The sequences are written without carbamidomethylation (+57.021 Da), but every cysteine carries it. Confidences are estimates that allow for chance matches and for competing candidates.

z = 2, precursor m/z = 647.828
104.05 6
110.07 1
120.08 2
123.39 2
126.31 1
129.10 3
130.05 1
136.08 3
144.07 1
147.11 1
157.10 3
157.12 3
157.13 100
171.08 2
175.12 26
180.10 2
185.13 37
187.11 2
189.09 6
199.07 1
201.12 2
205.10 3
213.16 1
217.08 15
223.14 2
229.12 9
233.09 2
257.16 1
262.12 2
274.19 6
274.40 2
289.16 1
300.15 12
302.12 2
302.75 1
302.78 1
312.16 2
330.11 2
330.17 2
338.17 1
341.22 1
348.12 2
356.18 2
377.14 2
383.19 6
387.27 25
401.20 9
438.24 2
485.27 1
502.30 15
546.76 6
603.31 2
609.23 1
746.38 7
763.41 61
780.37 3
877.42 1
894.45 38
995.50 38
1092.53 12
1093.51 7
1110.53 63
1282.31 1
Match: ALDTMNFDLVR [0.99]
Mods: none; Elemental formula: C56H91N15O18S; Calculated monoisotopic mass: 1293.6387 Da; Share of listed intensity explained: 91%; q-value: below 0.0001; Source protein: Polyadenylate-binding protein (pAbp, P21187); Position in protein: 59-69; Neutral mass: 1293.641 Da; Residues the ladder does not order: A1-L2, N6-F7
What each peak is:
104.05 6 immonium M
110.07 1 ?
120.08 2 immonium F
123.39 2 ?
126.31 1 ?
129.10 3 ?
130.05 1 ?
136.08 3 ?
144.07 1 ?
147.11 1 ?
157.10 3 ?
157.12 3 ?
157.13 100 a(2)
171.08 2 ?
175.12 26 y(1)
180.10 2 ?
185.13 37 b(2)
187.11 2 ?
189.09 6 int DT-28
199.07 1 int DT-18
201.12 2 int LD-28
205.10 3 int TM-28
213.16 1 int LV
217.08 15 int DT
223.14 2 ?
229.12 9 int LD
233.09 2 int TM
257.16 1 y(2)-17
262.12 2 int NF
274.19 6 y(2)
274.40 2 ?
289.16 1 ?
300.15 12 b(3)
302.12 2 ?
302.75 1 ?
302.78 1 ?
312.16 2 int LDT-18
330.11 2 int DTM-18
330.17 2 int LDT
338.17 1 ?
341.22 1 ?
348.12 2 int DTM
356.18 2 ?
377.14 2 int NFD
383.19 6 b(4)-18
387.27 25 y(3)
401.20 9 b(4)
438.24 2 ?
485.27 1 y(4)-17
502.30 15 y(4)
546.76 6 y(9)-18(2+)
603.31 2 y(10)-18(2+)
609.23 1 ?
746.38 7 y(6)-17
763.41 61 y(6)
780.37 3 ?
877.42 1 y(7)-17
894.45 38 y(7)
995.50 38 y(8)
1092.53 12 y(9)-18
1093.51 7 ?
1110.53 63 y(9)
1282.31 1 ?

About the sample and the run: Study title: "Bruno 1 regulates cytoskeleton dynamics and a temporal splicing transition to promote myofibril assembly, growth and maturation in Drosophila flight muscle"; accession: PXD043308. The sample was sourced from Drosophila melanogaster. Recorded for this sample: material: flight muscle. The digest was prepared with trypsin. These are HCD spectra acquired on Q Exactive HF.